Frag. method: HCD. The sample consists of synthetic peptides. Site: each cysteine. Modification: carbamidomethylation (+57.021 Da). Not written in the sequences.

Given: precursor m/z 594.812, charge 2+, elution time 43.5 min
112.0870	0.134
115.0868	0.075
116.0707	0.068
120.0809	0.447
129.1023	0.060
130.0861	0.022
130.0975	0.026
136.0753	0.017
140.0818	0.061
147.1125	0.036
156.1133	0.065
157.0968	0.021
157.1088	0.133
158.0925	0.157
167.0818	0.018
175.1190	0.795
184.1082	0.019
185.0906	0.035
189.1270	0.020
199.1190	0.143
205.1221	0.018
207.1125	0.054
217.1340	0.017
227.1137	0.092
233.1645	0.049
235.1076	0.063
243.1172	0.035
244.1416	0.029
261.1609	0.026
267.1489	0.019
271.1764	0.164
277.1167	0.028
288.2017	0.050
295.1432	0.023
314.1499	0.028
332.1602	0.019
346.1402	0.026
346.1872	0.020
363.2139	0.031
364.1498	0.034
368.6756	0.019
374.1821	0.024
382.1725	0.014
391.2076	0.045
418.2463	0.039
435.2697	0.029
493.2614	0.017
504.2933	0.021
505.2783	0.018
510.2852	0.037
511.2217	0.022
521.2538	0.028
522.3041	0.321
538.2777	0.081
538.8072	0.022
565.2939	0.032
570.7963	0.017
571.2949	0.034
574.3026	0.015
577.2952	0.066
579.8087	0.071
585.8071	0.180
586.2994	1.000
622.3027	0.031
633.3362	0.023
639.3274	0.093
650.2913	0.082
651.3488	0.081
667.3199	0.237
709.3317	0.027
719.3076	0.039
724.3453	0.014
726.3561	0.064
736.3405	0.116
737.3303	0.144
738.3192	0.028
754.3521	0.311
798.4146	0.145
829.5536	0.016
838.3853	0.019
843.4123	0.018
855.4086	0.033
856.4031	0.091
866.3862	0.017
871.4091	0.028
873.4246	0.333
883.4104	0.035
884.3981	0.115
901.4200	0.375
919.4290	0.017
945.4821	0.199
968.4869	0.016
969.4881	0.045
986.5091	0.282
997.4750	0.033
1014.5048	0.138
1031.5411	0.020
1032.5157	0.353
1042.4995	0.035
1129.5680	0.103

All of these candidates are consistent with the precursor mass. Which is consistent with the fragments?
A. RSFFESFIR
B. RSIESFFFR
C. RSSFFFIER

A; RSFFESFIR. Matched b and y ions: 15 for A, 5 for B and 5 for C.

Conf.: very strong
What each peak is: y1 (175.1190); y2 (288.2017); y3 (435.2697); y4 (522.3041); y5 (651.3488); y6 (798.4146); y7 (945.4821); y8 (1032.5157); b2 (244.1416); b3 (391.2076); b4 (538.2777); b5 (667.3199); b6 (754.3521); b7 (901.4200); b8 (1014.5048); y1-H2O (157.1088); y1-NH3 (158.0925); y2-NH3 (271.1764); y3-NH3 (418.2463); y4-H2O (504.2933); y4-NH3 (505.2783); y5-H2O (633.3362); b2-NH3 (227.1137); b3-NH3 (374.1821); b4-NH3 (521.2538); b5-NH3 (650.2913); b6-H2O (736.3405); b6-NH3 (737.3303); b6-H2O 2+ (368.6756); b7-H2O (883.4104); b7-NH3 (884.3981); b8-NH3 (997.4750); a3 (363.2139); a4 (510.2852); a5 (639.3274); a6 (726.3561); a7 (873.4246); a8 (986.5091); parent-H2O 2+ (585.8071); parent-NH3 2+ (586.2994); int. SF-CO (207.1125); int. FI-CO (233.1645); int. SF (235.1076); int. FI (261.1609); int. FF-CO (267.1489); int. FE (277.1167); int. FF (295.1432); int. FES-H2O (346.1402); int. FES (364.1498); int. SFFE (511.2217); imm(R-NH3) (112.0870); imm(F) (120.0809)